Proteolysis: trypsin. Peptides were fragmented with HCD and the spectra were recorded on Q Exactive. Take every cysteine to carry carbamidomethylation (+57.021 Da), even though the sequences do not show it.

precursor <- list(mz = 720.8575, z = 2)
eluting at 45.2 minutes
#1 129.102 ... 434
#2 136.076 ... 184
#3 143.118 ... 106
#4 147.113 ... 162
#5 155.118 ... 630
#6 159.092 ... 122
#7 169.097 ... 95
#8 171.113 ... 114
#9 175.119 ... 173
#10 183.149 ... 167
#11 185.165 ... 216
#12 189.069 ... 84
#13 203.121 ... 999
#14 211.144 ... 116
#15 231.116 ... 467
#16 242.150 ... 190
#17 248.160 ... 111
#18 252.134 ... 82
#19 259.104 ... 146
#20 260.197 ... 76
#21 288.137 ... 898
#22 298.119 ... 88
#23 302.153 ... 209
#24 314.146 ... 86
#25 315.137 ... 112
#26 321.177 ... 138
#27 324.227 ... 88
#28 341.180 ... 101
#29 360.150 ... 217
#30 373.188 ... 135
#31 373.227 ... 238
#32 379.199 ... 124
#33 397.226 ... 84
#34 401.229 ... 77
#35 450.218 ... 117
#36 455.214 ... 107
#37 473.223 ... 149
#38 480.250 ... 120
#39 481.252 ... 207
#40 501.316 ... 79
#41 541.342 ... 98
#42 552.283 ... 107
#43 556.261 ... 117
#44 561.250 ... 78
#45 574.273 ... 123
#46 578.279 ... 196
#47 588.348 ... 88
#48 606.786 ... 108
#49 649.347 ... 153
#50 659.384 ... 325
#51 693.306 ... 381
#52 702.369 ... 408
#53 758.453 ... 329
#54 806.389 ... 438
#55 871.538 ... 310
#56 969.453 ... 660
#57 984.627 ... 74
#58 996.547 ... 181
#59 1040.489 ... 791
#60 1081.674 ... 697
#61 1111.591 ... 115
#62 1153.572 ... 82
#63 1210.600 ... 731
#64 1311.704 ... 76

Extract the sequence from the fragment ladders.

The precursor m/z of 720.8575 at charge 2+ translates to a neutral mass of 1439.700 Da.

Beginning at water plus a proton (19.018), read the y ions from the C-terminus:
y1 147.113: +128.095 = K
y3 321.177: +174.064 = perhaps S + S
y4 450.218: +129.041 = E
y5 578.279: +128.061 = Q
y6 693.306: +115.027 = D
y7 806.389: +113.083 = L/I
y8 969.453: +163.064 = Y
y9 1040.489: +71.036 = A
y10 1153.572: +113.083 = L/I
y11 1210.600: +57.028 = G
Mass difference, last y ion to MH+: 230.11 = perhaps E + T, or M + V (order unknown)

b series, read from the N-terminus, beginning at a proton (1.007):
b2 231.116: +230.109 = perhaps E + T, or M + V (order unknown)
b3 288.137: +57.021 = G

These singly charged ions give only part of the sequence: (230.109 Da)GLAYLDQE(174.064 Da)K. Each L may be isoleucine.

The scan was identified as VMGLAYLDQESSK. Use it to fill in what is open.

230.109 = VM (calculated 230.109)
174.064 = SS (calculated 174.064)
The peptide's calculated mass is 1439.697 Da.

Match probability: 99%
What each peak is:
ion	m/z
y1-H2O+	129.102
Imm-Y	136.076
internal GL-CO	143.118
y1+	147.113
internal GL	171.113
internal MG	189.069
a2+	203.121
b2+	231.116
internal GLA	242.150
b3+	288.137
internal MGL	302.153
y3+	321.177
internal MGLA	373.188
y4+	450.218
y5-NH3+	561.250
y5+	578.279
y6+	693.306
y7+	806.389
y8+	969.453
y9+	1040.489
y10+	1153.572
y11+	1210.600